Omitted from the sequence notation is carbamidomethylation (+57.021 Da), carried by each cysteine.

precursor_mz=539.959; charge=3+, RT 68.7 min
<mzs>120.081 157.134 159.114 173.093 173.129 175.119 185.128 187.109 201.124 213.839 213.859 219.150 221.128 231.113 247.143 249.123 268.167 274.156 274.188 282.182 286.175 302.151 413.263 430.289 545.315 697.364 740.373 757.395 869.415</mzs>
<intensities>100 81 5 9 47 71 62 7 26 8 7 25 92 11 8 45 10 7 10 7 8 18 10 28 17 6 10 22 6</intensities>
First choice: IATFVSIEPDDVRR
Confidence: 0.90
Other candidates: none
Modifications: none
Chemical formula: C71H116N20O23
Share of listed intensity explained: 92%
Cleavages seen: 6 of 13
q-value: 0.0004
Order not fixed by the main ion series: I1-A2, F4-E8, P9-D10, V12-R13
Peak annotations:
y1: 175.119
y3: 430.289
y4: 545.315
y6: 757.395
b2: 185.128
b3: 286.175
y3-17: 413.263
y6-17: 740.373
y7-17: 869.415
b3-18: 268.167
a2: 157.134
int. VS-28: 159.114
int. AT: 173.093
int. SI-28: 173.129
int. VS: 187.109
int. SI: 201.124
int. FV-28: 219.150
int. TF-28: 221.128
int. TF-18: 231.113
int. FV: 247.143
int. TF: 249.123
immonium F: 120.081

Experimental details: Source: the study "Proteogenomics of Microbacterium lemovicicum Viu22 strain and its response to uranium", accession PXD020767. Sample from Microbacterium sp. LEw-1055. Recorded for this sample: strain: Viu22. Peptides were generated by digestion with trypsin. Which instrument? Q Exactive HF.